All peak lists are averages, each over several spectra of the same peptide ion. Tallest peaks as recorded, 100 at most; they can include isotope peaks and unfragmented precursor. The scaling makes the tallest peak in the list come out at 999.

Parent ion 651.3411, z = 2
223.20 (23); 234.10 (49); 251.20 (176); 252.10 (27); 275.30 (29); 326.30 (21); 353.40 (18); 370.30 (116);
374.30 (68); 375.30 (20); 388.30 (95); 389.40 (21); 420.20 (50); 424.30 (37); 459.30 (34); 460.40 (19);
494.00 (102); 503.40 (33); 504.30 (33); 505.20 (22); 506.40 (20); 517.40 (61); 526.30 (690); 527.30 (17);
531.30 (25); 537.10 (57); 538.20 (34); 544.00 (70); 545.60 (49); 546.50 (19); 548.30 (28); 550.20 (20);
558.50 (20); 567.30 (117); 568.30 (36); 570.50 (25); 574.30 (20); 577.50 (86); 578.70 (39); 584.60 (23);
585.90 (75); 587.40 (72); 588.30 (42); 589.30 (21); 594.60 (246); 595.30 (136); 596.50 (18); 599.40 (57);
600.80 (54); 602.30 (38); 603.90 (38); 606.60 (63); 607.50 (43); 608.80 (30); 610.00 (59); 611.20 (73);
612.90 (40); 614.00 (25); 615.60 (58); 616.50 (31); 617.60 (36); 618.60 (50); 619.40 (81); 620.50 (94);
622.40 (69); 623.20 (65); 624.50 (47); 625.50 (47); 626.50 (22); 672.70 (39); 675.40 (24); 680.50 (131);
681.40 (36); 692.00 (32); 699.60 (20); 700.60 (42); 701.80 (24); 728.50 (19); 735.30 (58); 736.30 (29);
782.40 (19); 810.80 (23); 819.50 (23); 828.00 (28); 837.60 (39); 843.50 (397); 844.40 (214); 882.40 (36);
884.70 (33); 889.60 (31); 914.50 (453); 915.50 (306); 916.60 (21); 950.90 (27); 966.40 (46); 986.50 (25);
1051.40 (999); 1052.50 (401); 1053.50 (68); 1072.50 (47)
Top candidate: IHHAYLFSGTR
Reliability: confident, 99%
Not ruled out: nothing close
Modifications: none
Bonds covered: 6 of 10
Interpreted peaks:
ion	m/z
y4	420.20
y5	567.30
y6	680.50
y7	843.50
y8	914.50
y9	1051.40
y9++	526.30
b2	251.20
b3	388.30
b4	459.30
b5	622.40
b3-H2O	370.30
a2	223.20
b3 iso1	389.40
y5 iso1	568.30
y6 iso1	681.40
y7 iso1	844.40
y8 iso1	915.50
y9 iso1	1052.50

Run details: Organism: Escherichia coli. The method of fragmentation was CID. Fragment m/z values are accurate only to about 0.5.